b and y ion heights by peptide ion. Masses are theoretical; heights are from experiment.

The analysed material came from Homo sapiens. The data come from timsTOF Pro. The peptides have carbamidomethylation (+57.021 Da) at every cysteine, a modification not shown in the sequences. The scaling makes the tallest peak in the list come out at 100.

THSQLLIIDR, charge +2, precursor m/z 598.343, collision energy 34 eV
1) m/z: 239.11 | i: 55 | id: b2
2) m/z: 326.15 | i: 32 | id: b3
3) m/z: 403.23 | i: 43 | id: y3
4) m/z: 454.20 | i: 50 | id: b4
5) m/z: 516.31 | i: 67 | id: y4
6) m/z: 567.29 | i: 36 | id: b5
7) m/z: 629.40 | i: 27 | id: y5
8) m/z: 680.37 | i: 30 | id: b6
9) m/z: 742.48 | i: 71 | id: y6
10) m/z: 793.46 | i: 26 | id: b7
11) m/z: 870.54 | i: 33 | id: y7
12) m/z: 957.57 | i: 100 | id: y8

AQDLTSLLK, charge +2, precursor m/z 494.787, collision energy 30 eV
1) m/z: 315.13 | i: 62 | id: b3
2) m/z: 460.31 | i: 80 | id: y4
3) m/z: 561.36 | i: 100 | id: y5
4) m/z: 674.44 | i: 60 | id: y6
5) m/z: 789.47 | i: 37 | id: y7

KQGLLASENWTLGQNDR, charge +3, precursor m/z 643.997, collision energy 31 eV
1) m/z: 532.25 | i: 62 | id: y4
2) m/z: 589.27 | i: 28 | id: y5
3) m/z: 702.35 | i: 50 | id: y6
4) m/z: 752.36 | i: 87 | id: y13++
5) m/z: 803.40 | i: 70 | id: y7
6) m/z: 941.51 | i: 100 | id: b9

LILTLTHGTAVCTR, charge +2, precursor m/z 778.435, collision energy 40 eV
1) m/z: 227.18 | i: 56 | id: b2
2) m/z: 340.26 | i: 65 | id: b3
3) m/z: 436.20 | i: 56 | id: y3
4) m/z: 441.31 | i: 68 | id: b4
5) m/z: 535.27 | i: 58 | id: y4
6) m/z: 606.30 | i: 47 | id: y5
7) m/z: 655.44 | i: 61 | id: b6
8) m/z: 707.35 | i: 61 | id: y6
9) m/z: 764.37 | i: 92 | id: y7
10) m/z: 792.50 | i: 40 | id: b7
11) m/z: 849.52 | i: 34 | id: b8
12) m/z: 901.43 | i: 100 | id: y8
13) m/z: 1002.48 | i: 41 | id: y9
14) m/z: 1115.56 | i: 70 | id: y10
15) m/z: 1216.61 | i: 49 | id: y11
16) m/z: 1329.69 | i: 61 | id: y12

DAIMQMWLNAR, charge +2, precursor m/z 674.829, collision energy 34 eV
1) m/z: 659.36 | i: 34 | id: y5
2) m/z: 790.40 | i: 34 | id: y6
3) m/z: 918.46 | i: 43 | id: y7
4) m/z: 989.46 | i: 48 | id: b8
5) m/z: 1049.50 | i: 100 | id: y8

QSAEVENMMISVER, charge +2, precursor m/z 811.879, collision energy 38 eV
1) m/z: 416.18 | i: 71 | id: b4
2) m/z: 490.26 | i: 92 | id: y4
3) m/z: 603.35 | i: 59 | id: y5
4) m/z: 644.29 | i: 41 | id: b6
5) m/z: 734.39 | i: 100 | id: y6
6) m/z: 865.43 | i: 43 | id: y7
7) m/z: 979.47 | i: 28 | id: y8
8) m/z: 1108.51 | i: 60 | id: y9

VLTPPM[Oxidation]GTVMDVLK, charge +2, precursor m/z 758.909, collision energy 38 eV
1) m/z: 314.21 | i: 100 | id: b3
2) m/z: 805.45 | i: 46 | id: y7
3) m/z: 862.47 | i: 57 | id: y8
4) m/z: 1009.51 | i: 60 | id: y9
5) m/z: 1106.56 | i: 67 | id: y10
6) m/z: 1203.61 | i: 70 | id: y11

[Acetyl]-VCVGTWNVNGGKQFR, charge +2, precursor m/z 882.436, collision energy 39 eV
1) m/z: 401.19 | i: 100 | id: b3
2) m/z: 859.38 | i: 85 | id: b7
3) m/z: 1306.67 | i: 67 | id: y11
4) m/z: 1363.69 | i: 55 | id: y12
5) m/z: 1462.76 | i: 6 | id: y13

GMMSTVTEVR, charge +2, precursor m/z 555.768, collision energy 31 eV
1) m/z: 403.23 | i: 48 | id: y3
2) m/z: 504.28 | i: 52 | id: y4
3) m/z: 603.35 | i: 46 | id: y5
4) m/z: 704.39 | i: 71 | id: y6
5) m/z: 791.43 | i: 100 | id: y7
6) m/z: 922.47 | i: 25 | id: y8

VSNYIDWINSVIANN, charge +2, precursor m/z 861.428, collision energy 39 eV
1) m/z: 318.14 | i: 87 | id: y3
2) m/z: 431.22 | i: 100 | id: y4
3) m/z: 464.21 | i: 97 | id: b4
4) m/z: 692.32 | i: 53 | id: b6
5) m/z: 731.37 | i: 100 | id: y7
6) m/z: 844.45 | i: 41 | id: y8
7) m/z: 878.40 | i: 92 | id: b7
8) m/z: 991.49 | i: 46 | id: b8
9) m/z: 1030.53 | i: 47 | id: y9
10) m/z: 1105.53 | i: 27 | id: b9
11) m/z: 1145.56 | i: 49 | id: y10
12) m/z: 1258.64 | i: 31 | id: y11
13) m/z: 1291.63 | i: 69 | id: b11

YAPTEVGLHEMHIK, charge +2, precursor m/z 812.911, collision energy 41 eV
1) m/z: 260.20 | i: 21 | id: y2
2) m/z: 332.16 | i: 53 | id: b3
3) m/z: 397.26 | i: 100 | id: y3
4) m/z: 433.21 | i: 38 | id: b4
5) m/z: 528.30 | i: 24 | id: y4
6) m/z: 562.25 | i: 76 | id: b5
7) m/z: 657.34 | i: 50 | id: y5
8) m/z: 661.32 | i: 58 | id: b6
9) m/z: 718.34 | i: 26 | id: b7
10) m/z: 794.40 | i: 49 | id: y6
11) m/z: 831.42 | i: 31 | id: b8
12) m/z: 907.48 | i: 43 | id: y7
13) m/z: 964.50 | i: 67 | id: y8
14) m/z: 968.48 | i: 17 | id: b9
15) m/z: 1063.57 | i: 17 | id: y9
16) m/z: 1097.53 | i: 28 | id: b10
17) m/z: 1192.61 | i: 25 | id: y10
18) m/z: 1228.57 | i: 11 | id: b11
19) m/z: 1293.66 | i: 25 | id: y11
20) m/z: 1390.71 | i: 14 | id: y12
21) m/z: 1478.71 | i: 3 | id: b13